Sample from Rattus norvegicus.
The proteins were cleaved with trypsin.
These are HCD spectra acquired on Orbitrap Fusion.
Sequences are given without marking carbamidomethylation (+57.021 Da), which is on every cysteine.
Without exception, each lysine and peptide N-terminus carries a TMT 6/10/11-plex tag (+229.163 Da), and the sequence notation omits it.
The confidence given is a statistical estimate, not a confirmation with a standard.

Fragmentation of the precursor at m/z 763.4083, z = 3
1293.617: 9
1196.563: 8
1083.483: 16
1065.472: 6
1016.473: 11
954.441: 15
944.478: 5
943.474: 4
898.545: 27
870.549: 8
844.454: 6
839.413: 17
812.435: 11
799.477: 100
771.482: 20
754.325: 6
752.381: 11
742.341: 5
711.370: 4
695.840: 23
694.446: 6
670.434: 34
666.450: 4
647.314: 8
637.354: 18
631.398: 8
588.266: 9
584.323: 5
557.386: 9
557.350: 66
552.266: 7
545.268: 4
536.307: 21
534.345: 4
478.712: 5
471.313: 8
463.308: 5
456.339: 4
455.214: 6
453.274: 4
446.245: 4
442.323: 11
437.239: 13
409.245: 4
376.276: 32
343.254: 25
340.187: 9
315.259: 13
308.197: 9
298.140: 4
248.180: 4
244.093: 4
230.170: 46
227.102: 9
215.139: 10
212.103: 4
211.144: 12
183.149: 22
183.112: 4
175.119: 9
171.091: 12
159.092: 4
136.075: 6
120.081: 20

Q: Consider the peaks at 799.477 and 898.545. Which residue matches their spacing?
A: Delta = 99.068; match: valine (V) (residue mass 99.068).

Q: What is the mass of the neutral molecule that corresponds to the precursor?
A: First m/z − 1.00728, then × 3: 2287.203 Da.

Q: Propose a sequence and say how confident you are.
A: LVDLEVPPLEDSDTCK, probability 99%

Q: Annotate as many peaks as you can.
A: 183.149 is int(PL-CO); 211.144 is int(PL); 230.170 is intact tag; 308.197 is int(PPL); 315.259 is a1; 340.187 is int(PLE); 343.254 is b1; 376.276 is y1; 437.239 is int(PPLE); 442.323 is b2; 455.214 is int(PLED); 536.307 is y2; 552.266 is int(PPLED); 557.350 is b3; 637.354 is y3; 647.314 is y9++; 670.434 is b4; 695.840 is y10++; 752.381 is y4; 771.482 is a5; 799.477 is b5; 839.413 is y5; 870.549 is a6; 898.545 is b6; 954.441 is y6; 1065.472 is y7-H2O; 1083.483 is y7; 1196.563 is y8; 1293.617 is y9

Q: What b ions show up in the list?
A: b1, b2, b3, b4, b5 and b6.

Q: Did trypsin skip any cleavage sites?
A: No, none.

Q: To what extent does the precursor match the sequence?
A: m/z calculated: 763.4080. Resulting error: +0.3 ppm.